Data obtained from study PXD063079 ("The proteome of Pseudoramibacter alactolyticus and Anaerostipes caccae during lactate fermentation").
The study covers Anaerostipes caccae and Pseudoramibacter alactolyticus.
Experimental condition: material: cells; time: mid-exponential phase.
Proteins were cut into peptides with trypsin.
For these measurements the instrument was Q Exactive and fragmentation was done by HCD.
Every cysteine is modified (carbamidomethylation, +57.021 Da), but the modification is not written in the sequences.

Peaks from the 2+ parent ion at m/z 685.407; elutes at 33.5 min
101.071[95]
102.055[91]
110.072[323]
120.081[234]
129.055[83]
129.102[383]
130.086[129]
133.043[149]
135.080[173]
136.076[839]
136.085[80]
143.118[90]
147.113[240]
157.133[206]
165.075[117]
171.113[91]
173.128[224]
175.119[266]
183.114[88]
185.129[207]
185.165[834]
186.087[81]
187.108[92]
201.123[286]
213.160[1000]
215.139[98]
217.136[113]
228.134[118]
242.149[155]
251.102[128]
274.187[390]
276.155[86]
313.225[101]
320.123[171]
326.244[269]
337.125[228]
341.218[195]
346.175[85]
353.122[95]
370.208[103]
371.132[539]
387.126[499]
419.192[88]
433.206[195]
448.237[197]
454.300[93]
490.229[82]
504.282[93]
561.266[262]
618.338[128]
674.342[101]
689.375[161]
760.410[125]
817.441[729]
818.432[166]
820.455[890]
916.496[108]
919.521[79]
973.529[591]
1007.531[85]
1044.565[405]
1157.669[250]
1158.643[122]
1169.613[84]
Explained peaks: b2 = 213.160, a2 = 185.165, y9 = 817.441, y11 = 973.529, y12 = 1044.565, y1-18 = 129.102, b3 = 326.244, y13 = 1157.669, y1 = 147.113, y4 = 448.237, internal-VLAG = 341.218, y7 = 689.375, internal-LAG = 242.149, y1-17 = 130.086, y6 = 618.338, y8 = 760.410, internal-AGV = 228.134, y10 = 916.496, b5 = 454.300, imm(E) = 102.055, y2 = 276.155
Putative peptide: IVLAGVGAAAVTAEK
Match probability: 99%
Not ruled out: none
Mods: none
Theoretical neutral mass: 1368.7977 Da
Bonds covered: 11 of 14
Protein match: Poly(Hydroxyalkanoate) granule-associated protein (HMP0721_1877, E6MIP2)
Residues: 13-27
Organism: Pseudoramibacter alactolyticus